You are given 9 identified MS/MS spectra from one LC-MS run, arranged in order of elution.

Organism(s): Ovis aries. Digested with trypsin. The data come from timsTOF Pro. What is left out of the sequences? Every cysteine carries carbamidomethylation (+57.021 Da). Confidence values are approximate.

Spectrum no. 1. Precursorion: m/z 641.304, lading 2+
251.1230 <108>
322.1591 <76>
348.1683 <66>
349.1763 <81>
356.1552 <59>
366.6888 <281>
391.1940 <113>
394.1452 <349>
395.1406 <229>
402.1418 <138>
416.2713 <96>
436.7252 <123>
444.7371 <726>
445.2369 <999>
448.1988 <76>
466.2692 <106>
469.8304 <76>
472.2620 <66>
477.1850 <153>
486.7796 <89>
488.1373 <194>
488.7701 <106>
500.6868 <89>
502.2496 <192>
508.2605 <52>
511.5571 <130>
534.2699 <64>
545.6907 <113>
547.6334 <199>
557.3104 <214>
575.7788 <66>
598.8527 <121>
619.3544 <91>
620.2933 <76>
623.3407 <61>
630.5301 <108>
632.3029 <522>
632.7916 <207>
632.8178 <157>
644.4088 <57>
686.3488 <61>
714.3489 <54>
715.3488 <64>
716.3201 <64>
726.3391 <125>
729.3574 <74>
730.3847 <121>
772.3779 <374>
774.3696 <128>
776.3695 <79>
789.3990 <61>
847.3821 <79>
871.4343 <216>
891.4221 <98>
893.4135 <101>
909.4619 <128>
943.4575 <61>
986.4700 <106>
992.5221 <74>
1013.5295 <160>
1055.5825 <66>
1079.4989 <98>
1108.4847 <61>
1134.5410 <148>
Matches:
* MFDVGGQRSER, near certain
Matched intensity: 37% | Backbone bonds with an ion: 6 of 10
Explained peaks: a2 251.1230 | y6++ 366.6888 | y3 391.1940 | b3 394.1452 | y8++ 444.7371 | y9++ 502.2496 | y10++ 575.7788 | parent-H2O++ 632.3029 | parent-NH3++ 632.7916 | y6-NH3 715.3488 | y7-NH3 772.3779 | y7 789.3990 | y8-NH3 871.4343 | b8 891.4221 | y9-NH3 986.4700

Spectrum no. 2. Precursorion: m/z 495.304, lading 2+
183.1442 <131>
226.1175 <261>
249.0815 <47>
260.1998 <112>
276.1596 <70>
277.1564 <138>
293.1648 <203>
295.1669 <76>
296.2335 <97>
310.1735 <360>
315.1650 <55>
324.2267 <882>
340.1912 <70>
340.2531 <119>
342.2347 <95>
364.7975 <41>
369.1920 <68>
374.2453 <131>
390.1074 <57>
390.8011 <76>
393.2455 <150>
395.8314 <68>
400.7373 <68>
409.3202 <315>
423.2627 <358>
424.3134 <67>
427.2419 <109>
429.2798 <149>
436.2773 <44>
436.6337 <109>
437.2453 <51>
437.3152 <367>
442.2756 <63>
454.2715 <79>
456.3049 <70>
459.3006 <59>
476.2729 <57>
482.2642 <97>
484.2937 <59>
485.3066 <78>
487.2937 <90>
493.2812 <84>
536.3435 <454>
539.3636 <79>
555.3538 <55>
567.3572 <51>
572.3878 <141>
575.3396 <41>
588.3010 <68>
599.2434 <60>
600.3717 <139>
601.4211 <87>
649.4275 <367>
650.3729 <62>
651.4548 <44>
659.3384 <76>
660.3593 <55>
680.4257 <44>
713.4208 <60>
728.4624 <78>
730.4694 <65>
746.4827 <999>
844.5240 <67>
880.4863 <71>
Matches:
* DKPLIIYK, near certain
Matched intensity: 52% | Backbone bonds with an ion: 5 of 7
Explained peaks: b2-H2O 226.1175 | y2 310.1735 | internal PLI 324.2267 | y3 423.2627 | y7-NH3++ 429.2798 | b4-NH3 437.2453 | internal PLII 437.3152 | b4 454.2715 | y4 536.3435 | b5 567.3572 | internal PLIIY 600.3717 | y5 649.4275 | b6 680.4257 | y6 746.4827

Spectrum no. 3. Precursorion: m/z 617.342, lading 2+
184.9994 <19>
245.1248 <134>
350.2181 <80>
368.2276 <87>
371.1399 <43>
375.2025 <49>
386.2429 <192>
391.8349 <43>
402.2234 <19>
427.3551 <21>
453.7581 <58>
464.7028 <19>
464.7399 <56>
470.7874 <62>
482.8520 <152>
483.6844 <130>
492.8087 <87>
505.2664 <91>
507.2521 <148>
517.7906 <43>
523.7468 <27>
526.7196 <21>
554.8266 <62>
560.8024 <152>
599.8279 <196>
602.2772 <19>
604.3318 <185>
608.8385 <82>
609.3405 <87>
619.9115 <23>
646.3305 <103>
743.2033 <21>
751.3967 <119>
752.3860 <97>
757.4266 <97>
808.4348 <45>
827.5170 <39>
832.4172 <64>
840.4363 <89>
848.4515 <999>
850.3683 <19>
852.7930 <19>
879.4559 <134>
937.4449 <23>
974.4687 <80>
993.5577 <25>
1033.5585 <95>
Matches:
* LSGKPFVGCLR, near certain
Matched intensity: 46% | Backbone bonds with an ion: 5 of 10
Explained peaks: b4-H2O 368.2276 | b4 386.2429 | b9-H2O++ 464.7399 | y10++ 560.8024 | y5 604.3318 | parent-NH3++ 608.8385 | parent-NH3++ isotope 609.3405 | y6 751.3967 | y7 848.4515 | y9 1033.5585

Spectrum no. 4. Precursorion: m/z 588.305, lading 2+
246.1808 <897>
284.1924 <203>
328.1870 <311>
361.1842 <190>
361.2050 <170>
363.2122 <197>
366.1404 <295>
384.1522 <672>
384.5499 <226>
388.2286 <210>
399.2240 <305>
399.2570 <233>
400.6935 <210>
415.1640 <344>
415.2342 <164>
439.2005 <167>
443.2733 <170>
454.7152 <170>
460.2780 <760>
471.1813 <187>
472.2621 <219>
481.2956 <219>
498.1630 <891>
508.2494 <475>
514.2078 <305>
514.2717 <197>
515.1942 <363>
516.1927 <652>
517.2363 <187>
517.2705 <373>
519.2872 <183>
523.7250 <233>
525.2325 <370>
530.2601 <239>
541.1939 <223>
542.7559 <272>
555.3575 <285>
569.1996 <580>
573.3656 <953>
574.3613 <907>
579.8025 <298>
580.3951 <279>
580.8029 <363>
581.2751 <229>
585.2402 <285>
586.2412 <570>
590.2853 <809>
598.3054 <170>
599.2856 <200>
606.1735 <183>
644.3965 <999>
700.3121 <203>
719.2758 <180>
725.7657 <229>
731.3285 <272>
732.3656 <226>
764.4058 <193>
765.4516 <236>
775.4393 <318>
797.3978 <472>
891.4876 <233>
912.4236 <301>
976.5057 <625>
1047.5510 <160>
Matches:
* QASNMAIVDVK, near certain
Matched intensity: 40% | Backbone bonds with an ion: 8 of 10
Explained peaks: y2 246.1808 | internal IVD 328.1870 | y3 361.2050 | b4-NH3 384.1522 | y7++ 388.2286 | internal AIVD 399.2240 | internal MAIV 415.2342 | y4 460.2780 | b5-H2O 514.2078 | b5-NH3 515.1942 | y5-H2O 555.3575 | y5 573.3656 | parent-NH3++ 579.8025 | b6-H2O 585.2402 | y6 644.3965 | y7 775.4393 | b8-H2O 797.3978 | b9-H2O 912.4236 | y9 976.5057 | y10 1047.5510

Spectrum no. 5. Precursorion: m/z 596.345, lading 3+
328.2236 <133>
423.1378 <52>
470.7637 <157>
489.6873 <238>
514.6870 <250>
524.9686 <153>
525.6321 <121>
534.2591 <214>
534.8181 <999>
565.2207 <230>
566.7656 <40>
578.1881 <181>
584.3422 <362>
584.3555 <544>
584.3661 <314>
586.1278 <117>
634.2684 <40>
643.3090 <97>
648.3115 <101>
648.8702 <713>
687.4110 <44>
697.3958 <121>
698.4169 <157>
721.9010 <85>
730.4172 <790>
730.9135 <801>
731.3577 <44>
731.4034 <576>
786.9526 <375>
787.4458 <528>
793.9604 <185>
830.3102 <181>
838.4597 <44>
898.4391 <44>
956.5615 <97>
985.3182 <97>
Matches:
* TLIYEVSKRPSGIPAR, very likely
Matched intensity: 51% | Backbone bonds with an ion: 6 of 15
Explained peaks: b3 328.2236 | y14+++ 524.9686 | y10++ 534.8181 | y11++ 584.3555 | y12++ 648.8702 | y7 697.3958 | y13-NH3++ 721.9010 | y13++ 730.4172 | y13++ isotope 730.9135 | y14++ 786.9526

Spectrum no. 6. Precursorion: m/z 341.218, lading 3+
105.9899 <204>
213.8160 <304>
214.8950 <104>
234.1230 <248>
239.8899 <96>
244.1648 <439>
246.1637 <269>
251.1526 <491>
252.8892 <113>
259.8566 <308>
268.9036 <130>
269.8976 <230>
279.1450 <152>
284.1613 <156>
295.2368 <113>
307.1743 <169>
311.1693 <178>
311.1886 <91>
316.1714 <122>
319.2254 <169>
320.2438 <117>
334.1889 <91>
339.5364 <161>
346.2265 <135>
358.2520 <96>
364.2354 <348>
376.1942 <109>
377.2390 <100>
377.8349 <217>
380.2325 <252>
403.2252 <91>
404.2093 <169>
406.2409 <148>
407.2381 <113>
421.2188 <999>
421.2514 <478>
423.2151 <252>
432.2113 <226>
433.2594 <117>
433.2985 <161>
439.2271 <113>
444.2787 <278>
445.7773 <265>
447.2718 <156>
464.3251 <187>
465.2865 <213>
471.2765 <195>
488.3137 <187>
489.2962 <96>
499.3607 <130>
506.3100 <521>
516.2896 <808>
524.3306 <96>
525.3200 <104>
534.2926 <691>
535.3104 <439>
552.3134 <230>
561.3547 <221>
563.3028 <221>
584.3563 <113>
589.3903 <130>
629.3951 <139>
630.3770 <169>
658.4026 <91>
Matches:
* LIHTLSLPK, very likely
Matched intensity: 13% | Backbone bonds with an ion: 4 of 8
Explained peaks: y2 244.1648 | b3-H2O 346.2265 | b3 364.2354 | y4 444.2787 | y8-H2O++ 445.7773 | b4-H2O 447.2718 | b4 465.2865 | y6 658.4026

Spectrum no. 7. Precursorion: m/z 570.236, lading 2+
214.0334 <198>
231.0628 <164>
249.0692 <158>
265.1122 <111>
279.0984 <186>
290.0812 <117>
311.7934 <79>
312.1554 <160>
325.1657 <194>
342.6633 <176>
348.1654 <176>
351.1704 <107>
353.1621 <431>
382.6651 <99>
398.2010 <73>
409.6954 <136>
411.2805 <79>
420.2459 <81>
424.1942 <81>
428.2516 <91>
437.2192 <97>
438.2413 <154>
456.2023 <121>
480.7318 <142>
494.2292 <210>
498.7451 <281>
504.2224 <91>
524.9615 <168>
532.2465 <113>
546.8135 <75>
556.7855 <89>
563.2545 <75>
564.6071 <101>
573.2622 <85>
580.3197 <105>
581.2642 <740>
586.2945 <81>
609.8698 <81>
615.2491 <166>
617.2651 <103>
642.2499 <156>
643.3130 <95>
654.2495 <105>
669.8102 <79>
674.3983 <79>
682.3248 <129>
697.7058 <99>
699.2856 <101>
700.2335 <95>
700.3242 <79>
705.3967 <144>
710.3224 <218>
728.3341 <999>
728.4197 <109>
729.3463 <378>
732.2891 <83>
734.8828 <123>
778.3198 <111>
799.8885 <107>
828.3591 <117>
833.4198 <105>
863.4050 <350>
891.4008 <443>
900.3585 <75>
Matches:
* SGAHIDFYDD, very likely
Matched intensity: 35% | Backbone bonds with an ion: 4 of 9
Explained peaks: y2-H2O 231.0628 | y2 249.0692 | b4 353.1621 | b6-H2O 563.2545 | b6 581.2642 | b7-H2O 710.3224 | b7 728.3341 | a8 863.4050 | b8 891.4008

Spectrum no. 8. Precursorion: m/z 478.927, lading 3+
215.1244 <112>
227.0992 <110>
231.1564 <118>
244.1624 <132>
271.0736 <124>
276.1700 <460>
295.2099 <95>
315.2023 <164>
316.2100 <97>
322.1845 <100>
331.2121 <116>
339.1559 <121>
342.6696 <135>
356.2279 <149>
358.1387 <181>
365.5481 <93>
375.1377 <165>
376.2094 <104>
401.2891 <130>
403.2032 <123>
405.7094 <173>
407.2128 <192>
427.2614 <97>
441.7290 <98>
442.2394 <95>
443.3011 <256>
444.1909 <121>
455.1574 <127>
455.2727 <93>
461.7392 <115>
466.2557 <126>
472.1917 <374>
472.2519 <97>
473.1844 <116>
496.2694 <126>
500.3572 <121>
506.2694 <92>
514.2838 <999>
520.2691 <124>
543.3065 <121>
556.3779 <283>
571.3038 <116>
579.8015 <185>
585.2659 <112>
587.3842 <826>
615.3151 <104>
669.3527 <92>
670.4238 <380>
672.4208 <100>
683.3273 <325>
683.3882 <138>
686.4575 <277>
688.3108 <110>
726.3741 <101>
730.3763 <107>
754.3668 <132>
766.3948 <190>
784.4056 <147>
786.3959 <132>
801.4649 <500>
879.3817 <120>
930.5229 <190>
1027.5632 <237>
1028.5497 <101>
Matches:
* FKMPEMNIKAPK via the M+1 peak, very likely
Matched intensity: 37% | Backbone bonds with an ion: 9 of 11
Explained peaks: y2 244.1624 | b2 276.1700 | y3 315.2023 | internal NIK 356.2279 | b3 407.2128 | y4 443.3011 | y9++ 514.2838 | y5 556.3779 | y10++ 579.8015 | internal PEMNI 585.2659 | y6 670.4238 | y7 801.4649 | y8 930.5229 | y9 1027.5632

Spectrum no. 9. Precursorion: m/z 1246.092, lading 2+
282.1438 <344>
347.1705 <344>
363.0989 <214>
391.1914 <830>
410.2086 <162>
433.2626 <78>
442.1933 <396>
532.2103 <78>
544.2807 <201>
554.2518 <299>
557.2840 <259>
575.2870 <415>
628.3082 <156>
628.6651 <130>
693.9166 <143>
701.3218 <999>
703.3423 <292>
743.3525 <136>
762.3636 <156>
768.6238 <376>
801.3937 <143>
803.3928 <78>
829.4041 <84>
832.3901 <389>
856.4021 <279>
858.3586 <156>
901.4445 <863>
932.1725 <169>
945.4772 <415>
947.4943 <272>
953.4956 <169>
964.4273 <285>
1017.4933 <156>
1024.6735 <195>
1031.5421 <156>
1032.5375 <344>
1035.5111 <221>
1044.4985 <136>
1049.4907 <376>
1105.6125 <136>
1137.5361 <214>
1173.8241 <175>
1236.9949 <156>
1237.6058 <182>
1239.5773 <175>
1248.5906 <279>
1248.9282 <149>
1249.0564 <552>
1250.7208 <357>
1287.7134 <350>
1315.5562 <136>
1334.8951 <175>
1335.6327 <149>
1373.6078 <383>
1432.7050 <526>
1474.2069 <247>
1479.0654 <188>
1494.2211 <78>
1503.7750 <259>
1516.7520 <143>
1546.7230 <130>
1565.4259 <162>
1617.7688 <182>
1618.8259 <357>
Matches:
* AGFALDEGLANPTDAFTVFYSER, very likely
Matched intensity: 30% | Backbone bonds with an ion: 9 of 22
Explained peaks: b4 347.1705 | y3 391.1914 | internal VFY 410.2086 | y4 554.2518 | b6 575.2870 | y5 701.3218 | y7 901.4445 | b10 945.4772 | b13-H2O 1239.5773 | y11 1335.6327 | y13 1546.7230 | y14 1617.7688